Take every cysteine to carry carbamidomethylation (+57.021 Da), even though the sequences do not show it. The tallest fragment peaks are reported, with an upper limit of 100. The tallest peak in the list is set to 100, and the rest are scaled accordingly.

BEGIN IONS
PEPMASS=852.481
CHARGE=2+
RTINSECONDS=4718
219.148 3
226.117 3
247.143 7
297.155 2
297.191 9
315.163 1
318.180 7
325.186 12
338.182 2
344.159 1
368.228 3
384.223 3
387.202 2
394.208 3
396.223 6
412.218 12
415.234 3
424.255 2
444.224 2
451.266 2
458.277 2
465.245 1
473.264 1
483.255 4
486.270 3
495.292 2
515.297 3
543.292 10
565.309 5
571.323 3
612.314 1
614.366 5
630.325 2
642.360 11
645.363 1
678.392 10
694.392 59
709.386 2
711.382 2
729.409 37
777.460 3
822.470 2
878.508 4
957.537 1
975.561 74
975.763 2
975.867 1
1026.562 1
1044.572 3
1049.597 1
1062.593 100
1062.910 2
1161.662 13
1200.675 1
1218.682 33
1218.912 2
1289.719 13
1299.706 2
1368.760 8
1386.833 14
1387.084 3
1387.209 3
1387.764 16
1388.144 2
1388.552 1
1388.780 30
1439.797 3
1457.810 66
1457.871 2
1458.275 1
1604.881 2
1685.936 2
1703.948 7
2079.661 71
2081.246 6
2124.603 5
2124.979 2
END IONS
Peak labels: 338.182 [y2], 451.266 [y3], 565.309 [y4], 678.392 [y5], 777.460 [y6], 878.508 [y7], 975.561 [y8], 1062.593 [y9], 1161.662 [y10], 1218.682 [y11], 1289.719 [y12], 645.363 [y12^2+], 1457.810 [y14], 729.409 [y14^2+], 1604.881 [y15], 247.143 [b2], 318.180 [b3], 415.234 [b4], 486.270 [b5], 543.292 [b6], 642.360 [b7], 1026.562 [b11], 1200.675 [y11-H2O], 1368.760 [y13-H2O], 1439.797 [y14-H2O], 711.382 [b8-H2O], 219.148 [a2], 458.277 [a5], 515.297 [a6], 614.366 [a7], 1703.948 [p], 226.117 [PAG internal], 297.155 [APAG internal], 315.163 [AGVS internal], 325.186 [PAGV internal], 387.202 [FAPA internal], 412.218 [PAGVS internal]
Call: VFAPAGVSPTVLNLYR
Estimated confidence: 99%
Formula: C80H126N20O21 | Theoretical neutral mass: 1702.9406 Da | Explained intensity: 63% | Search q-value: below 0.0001 | Order not fixed by the main ion series: Y15-R16

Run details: The protease here was trypsin. Analysis was carried out on timsTOF Pro.